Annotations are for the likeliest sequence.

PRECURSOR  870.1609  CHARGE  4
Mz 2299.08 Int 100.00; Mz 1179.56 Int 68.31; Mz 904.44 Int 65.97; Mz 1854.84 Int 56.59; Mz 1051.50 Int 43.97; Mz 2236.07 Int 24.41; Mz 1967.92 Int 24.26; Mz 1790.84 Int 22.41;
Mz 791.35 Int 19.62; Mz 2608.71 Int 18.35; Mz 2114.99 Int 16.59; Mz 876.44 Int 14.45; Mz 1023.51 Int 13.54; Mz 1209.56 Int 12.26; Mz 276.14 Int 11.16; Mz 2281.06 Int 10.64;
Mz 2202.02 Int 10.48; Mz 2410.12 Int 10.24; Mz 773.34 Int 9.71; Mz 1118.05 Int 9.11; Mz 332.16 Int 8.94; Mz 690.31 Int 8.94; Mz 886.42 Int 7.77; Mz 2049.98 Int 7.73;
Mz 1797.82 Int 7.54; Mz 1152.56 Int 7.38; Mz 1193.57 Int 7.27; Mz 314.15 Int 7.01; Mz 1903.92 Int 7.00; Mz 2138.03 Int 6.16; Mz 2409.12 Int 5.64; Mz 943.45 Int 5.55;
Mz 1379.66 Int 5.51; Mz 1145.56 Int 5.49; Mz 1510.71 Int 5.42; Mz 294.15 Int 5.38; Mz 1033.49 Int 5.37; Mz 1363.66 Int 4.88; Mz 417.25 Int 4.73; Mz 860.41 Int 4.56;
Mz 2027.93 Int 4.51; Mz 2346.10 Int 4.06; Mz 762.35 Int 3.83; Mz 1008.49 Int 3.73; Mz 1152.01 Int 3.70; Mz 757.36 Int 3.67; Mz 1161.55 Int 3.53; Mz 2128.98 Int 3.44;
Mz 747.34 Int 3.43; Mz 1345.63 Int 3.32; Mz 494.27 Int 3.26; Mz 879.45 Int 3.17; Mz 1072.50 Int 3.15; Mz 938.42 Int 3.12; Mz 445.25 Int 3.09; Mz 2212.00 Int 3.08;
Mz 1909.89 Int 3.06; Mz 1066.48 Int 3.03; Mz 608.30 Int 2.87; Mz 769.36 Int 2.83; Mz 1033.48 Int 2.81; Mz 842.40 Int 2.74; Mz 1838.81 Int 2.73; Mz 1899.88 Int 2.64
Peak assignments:
  294.15 y2
  494.27 y4
  842.40 y7
  943.45 y8
  1072.50 y9
  1209.56 y10
  1379.66 y12
  769.36 y14++
  1797.82 y16
  1854.84 y17
  1967.92 y18
  2114.99 y19
  2202.02 y20
  2299.08 y21
  690.31 b5
  791.35 b6
  904.44 b7
  1051.50 b8
  1179.56 b9
  1510.71 b12
  2027.93 b17
  276.14 y2-H2O
  1145.56 y10-CH4SO
  1790.84 y17-CH4SO
  1903.92 y18-CH4SO
  2138.03 y20-CH4SO
  2281.06 y21-H2O
  2409.12 y22-H2O
  2410.12 y22-NH3
  773.34 b6-H2O
  886.42 b7-H2O
  1033.49 b8-H2O
  1161.55 b9-H2O
  1345.63 b11-H2O
  747.34 b12-NH3++
  876.44 a7
  1023.51 a8
  314.15 internal PSF-H2O
  332.16 internal PSF
  445.25 internal PSFI
First choice: FRC[+57.0215]PETLFQPSFIGMESAGIHETAYNSIM[+15.9949]K (very likely)
PTMs: carbamidomethylation on C3 and oxidation on M29; Elemental formula: C154H233N39O47S3; Precursor error: -1.7 ppm; Matched intensity: 82%; Measured neutral mass: 3476.614 Da; Order not fixed by the main ion series: F1-E5, M15-E16, G19-I20, A24-N26, S27-I28, M29-K30

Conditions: The sample material stems from Danio rerio. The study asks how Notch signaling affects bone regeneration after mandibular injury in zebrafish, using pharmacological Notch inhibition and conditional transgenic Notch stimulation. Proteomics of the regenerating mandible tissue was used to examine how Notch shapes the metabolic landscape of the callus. Experimental condition: material: regenerating mandible tissue. Proteolysis: trypsin. Instrument | Q Exactive HF. Fragment m/z values are singly charged equivalents where a charge could be assigned, and as recorded otherwise.